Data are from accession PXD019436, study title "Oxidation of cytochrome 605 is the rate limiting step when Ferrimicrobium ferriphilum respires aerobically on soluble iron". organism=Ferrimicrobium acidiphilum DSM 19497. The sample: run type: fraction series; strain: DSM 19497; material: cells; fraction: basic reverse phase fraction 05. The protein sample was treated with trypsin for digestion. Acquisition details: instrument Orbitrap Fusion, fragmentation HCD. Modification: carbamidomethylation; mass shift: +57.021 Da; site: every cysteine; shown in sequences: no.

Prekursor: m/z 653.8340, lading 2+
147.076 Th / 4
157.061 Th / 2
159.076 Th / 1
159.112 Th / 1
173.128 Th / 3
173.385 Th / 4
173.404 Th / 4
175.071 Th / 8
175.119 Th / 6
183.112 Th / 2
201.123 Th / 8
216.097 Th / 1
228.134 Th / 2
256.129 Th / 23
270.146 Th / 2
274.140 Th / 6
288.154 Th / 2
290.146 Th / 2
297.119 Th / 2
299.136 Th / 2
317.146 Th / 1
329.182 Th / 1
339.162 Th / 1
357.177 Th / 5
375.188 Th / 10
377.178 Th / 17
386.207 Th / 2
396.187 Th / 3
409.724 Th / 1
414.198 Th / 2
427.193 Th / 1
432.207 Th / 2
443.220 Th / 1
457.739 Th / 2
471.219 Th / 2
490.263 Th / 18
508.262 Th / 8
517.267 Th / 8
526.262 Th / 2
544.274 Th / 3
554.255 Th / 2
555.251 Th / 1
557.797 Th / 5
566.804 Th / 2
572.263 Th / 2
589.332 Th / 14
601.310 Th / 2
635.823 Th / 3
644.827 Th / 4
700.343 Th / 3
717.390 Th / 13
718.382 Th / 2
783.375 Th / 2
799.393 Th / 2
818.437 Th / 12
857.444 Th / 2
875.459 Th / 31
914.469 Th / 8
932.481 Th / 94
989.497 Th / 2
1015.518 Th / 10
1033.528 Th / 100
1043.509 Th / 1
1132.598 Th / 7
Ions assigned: {"175.119": "y1", "290.146": "y2", "377.178": "y3", "490.263": "y4", "589.332": "y5", "717.390": "y6", "818.437": "y7", "409.724": "y7²⁺", "875.459": "y8", "932.481": "y9", "1033.528": "y10", "517.267": "y10²⁺", "1132.598": "y11", "566.804": "y11²⁺", "175.071": "b2", "274.140": "b3", "375.188": "b4", "432.207": "b5", "857.444": "y8-H2O", "914.469": "y9-H2O", "457.739": "y9-H2O²⁺", "1015.518": "y10-H2O", "508.262": "y10-H2O²⁺", "557.797": "y11-H2O²⁺", "601.310": "y12-H2O²⁺", "157.061": "b2-H2O", "256.129": "b3-H2O", "357.177": "b4-H2O", "414.198": "b5-H2O", "471.219": "b6-H2O", "572.263": "b7-H2O", "799.393": "b9-H2O", "147.076": "a2", "644.827": "precursor-H2O²⁺", "159.076": "internal TG", "173.128": "internal VT-CO", "183.112": "internal VT-H2O", "201.123": "internal VT", "216.097": "internal TGG", "228.134": "internal QV", "270.146": "internal SVT-H2O", "288.154": "internal SVT", "317.146": "internal TGGT", "329.182": "internal TQV", "386.207": "internal GTQV"}
Plausible peptides: {"SSVTGGTQVLSDR": "almost certain, 99%"}
PTMs: none | Formula: C52H91N17O22 | Calculated mass: 1305.6525 Da | Mass error: +0.8 ppm | Explained intensity: 92% | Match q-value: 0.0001 | Precursor neutral mass: 1305.653 Da | Order taken from the database: none